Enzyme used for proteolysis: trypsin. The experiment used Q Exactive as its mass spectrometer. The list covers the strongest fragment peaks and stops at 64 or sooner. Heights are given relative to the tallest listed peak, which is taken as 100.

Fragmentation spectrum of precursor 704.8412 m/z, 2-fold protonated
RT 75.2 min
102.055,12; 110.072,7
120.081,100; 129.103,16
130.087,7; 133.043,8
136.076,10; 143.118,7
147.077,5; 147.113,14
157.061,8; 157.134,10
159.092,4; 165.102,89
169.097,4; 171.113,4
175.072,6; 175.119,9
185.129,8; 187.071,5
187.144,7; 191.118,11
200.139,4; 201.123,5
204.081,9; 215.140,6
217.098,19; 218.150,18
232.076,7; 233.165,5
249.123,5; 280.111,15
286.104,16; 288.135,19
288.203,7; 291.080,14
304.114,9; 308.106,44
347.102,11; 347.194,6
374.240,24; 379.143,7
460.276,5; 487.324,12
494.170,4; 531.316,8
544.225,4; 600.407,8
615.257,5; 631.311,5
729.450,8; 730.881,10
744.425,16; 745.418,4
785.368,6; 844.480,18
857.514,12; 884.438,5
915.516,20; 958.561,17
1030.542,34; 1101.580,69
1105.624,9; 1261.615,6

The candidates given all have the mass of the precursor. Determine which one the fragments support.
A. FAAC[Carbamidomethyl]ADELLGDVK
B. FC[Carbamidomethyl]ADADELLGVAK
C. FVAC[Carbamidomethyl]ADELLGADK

Selected: B, FC[Carbamidomethyl]ADADELLGVAK. Compare the matched b and y ions: 4 for A, 15 for B and 4 for C.

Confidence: 99%
Peak labels:
147.113  y1
218.150  y2
374.240  y4
487.324  y5
600.407  y6
729.450  y7
844.480  y8
915.516  y9
1030.542  y10
1101.580  y11
1261.615  y12
631.311  y12^2
308.106  b2
379.143  b3
494.170  b4
129.103  y1-18
130.087  y1-17
200.139  y2-18
201.123  y2-17
280.111  a2
143.118  LG-28 internal
171.113  LG internal
187.071  AD internal
204.081  C[Carbamidomethyl]A-28 internal
232.076  C[Carbamidomethyl]A internal
347.102  C[Carbamidomethyl]AD internal
102.055  E immonium
120.081  F immonium
133.043  C(cam) immonium